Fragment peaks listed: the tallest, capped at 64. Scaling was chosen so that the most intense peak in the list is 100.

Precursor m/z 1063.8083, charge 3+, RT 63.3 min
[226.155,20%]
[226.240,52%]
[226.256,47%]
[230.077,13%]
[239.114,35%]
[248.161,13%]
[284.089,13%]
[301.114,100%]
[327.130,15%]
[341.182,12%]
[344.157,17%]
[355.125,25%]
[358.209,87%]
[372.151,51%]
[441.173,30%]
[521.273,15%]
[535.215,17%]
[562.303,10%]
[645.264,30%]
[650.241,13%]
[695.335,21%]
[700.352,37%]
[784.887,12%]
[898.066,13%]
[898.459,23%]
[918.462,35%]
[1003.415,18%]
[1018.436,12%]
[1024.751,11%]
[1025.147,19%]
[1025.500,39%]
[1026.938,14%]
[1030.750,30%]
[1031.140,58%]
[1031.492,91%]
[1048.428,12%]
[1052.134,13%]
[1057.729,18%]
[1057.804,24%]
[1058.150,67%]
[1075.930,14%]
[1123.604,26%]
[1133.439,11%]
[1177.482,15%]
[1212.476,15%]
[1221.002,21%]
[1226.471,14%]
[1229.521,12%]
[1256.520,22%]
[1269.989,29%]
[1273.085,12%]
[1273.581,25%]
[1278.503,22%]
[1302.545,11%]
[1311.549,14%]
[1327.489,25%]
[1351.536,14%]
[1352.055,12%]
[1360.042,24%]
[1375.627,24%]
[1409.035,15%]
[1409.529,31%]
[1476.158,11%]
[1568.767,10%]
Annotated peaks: y2 at 248.161; y6 at 700.352; y8 at 898.459; y10 at 1123.604; y10(2+) at 562.303; y14 at 1568.767; y14(2+) at 784.887; y17(2+) at 918.462; y24(2+) at 1273.085; y28(2+) at 1476.158; b2 at 239.114; b4 at 441.173; b6 at 645.264; b10 at 1003.415; b13-H3PO4 at 1256.520; p-H2O(3+) at 1057.804; y24(2+) iso1 at 1273.581
ID: HTSN(+0.98)GFPSSSPS(+79.97)SPAVMEGQPKPTPPEETK (0.90)
Elemental formula: C133H206N35O52PS; Calculated mass: 3188.4009 Da; Error: +0.7 ppm; Intensity explained: 23%; Backbone bonds with an ion: 10 of 29

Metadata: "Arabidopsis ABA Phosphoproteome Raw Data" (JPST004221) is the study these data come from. The sample is from Arabidopsis thaliana. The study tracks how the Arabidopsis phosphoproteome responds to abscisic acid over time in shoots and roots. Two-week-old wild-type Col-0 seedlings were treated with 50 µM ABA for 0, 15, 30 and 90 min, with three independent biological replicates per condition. The sample: strain: Col-0; genotype: wild type; material: root; treatment: abscisic acid (ABA); dose: 50 µM; time: 0 min; extract: phosphopeptide enrichment (HAMMOC). The protein sample was treated with trypsin for digestion. The mass spectrometer used was Q Exactive, with HCD as the fragmentation method.